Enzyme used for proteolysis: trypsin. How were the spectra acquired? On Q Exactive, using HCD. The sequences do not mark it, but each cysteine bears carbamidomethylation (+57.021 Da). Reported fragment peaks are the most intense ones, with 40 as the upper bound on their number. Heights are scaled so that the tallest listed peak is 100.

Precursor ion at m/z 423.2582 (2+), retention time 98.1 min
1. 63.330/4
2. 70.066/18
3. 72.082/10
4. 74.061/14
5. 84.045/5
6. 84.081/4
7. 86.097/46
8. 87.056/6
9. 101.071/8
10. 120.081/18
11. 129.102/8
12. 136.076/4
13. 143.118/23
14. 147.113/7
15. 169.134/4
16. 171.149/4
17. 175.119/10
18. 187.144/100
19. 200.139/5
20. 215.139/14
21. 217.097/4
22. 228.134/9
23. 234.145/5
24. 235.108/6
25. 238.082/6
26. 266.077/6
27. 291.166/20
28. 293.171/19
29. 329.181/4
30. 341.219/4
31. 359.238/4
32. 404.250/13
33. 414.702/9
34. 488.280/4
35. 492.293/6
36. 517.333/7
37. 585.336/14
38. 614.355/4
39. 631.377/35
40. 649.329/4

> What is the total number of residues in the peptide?
Residues: 8.

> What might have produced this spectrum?
TLNLIGSK
Estimated confidence: 0.99

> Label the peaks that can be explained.
147.113 [y1] | 234.145 [y2] | 291.166 [y3] | 404.250 [y4] | 517.333 [y5] | 631.377 [y6] | 215.139 [b2] | 329.181 [b3] | 129.102 [y1-18] | 614.355 [y6-17] | 74.061 [a1] | 187.144 [a2] | 200.139 [internal-LN-28] | 228.134 [internal-LN] | 341.219 [internal-LNL] | 84.081 [K-17 immonium] | 86.097 [L/I immonium] | 87.056 [N immonium]

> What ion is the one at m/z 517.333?
Ion: y5. m/z: 517.333. Corresponds to the last 5 residues (LIGSK), charge 1+.

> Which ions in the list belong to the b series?
b2 and b3.

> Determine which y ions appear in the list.
y1, y2, y3, y4, y5 and y6.